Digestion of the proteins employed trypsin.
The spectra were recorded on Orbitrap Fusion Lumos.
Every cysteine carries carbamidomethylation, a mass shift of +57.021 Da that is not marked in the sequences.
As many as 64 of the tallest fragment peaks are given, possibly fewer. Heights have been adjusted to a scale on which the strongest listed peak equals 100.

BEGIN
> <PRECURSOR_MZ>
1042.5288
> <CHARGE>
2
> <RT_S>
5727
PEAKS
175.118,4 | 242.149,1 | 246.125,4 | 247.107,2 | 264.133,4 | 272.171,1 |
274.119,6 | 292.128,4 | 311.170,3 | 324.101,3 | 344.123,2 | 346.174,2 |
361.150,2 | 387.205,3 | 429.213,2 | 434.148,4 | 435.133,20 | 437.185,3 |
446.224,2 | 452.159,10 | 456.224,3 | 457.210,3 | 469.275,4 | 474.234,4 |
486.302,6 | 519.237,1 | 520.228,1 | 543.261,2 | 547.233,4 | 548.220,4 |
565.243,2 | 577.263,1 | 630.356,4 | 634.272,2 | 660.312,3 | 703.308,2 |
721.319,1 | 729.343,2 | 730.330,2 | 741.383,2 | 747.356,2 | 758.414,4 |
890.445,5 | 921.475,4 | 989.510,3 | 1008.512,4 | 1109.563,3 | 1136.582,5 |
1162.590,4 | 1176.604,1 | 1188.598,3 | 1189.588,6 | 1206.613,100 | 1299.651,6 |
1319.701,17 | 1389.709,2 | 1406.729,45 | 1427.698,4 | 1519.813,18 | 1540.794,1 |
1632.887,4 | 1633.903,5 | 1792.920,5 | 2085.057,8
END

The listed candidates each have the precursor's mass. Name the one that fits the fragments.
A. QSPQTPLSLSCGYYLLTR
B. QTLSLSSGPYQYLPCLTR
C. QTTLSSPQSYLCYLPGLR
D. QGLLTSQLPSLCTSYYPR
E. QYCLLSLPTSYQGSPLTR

Best fit: E
Number of matched b and y ions: 1 for A, 3 for B, 2 for C, 2 for D and 16 for E.

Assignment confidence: 0.99
Annotated peaks:
ion	m/z
y1	175.118
a2	264.133
b2-H2O	274.119
b2	292.128
YC internal	324.101
CLL internal	387.205
b3-H2O	434.148
b3-NH3	435.133
YCL internal	437.185
b3	452.159
y4-NH3	469.275
CLLS internal	474.234
y4	486.302
b4-H2O	547.233
b4-NH3	548.220
b4	565.243
PTSYQ internal	577.263
y6	630.356
b5-H2O	660.312
y7-NH3	741.383
b6-H2O	747.356
y7	758.414
y8	921.475
y9	1008.512
y10	1109.563
y11-H2O	1188.598
y11-NH3	1189.588
y11	1206.613
y12	1319.701
y13-NH3	1389.709
y13	1406.729
y14	1519.813
y15	1632.887
y15 isotope	1633.903
y16	1792.920
Likely also present: INSETLQYFVGQNFTAPR [z=2] - y2 272.171, y8 890.445, y9 989.510, y10 1136.582, y11 1299.651, y12 1427.698, y13 1540.794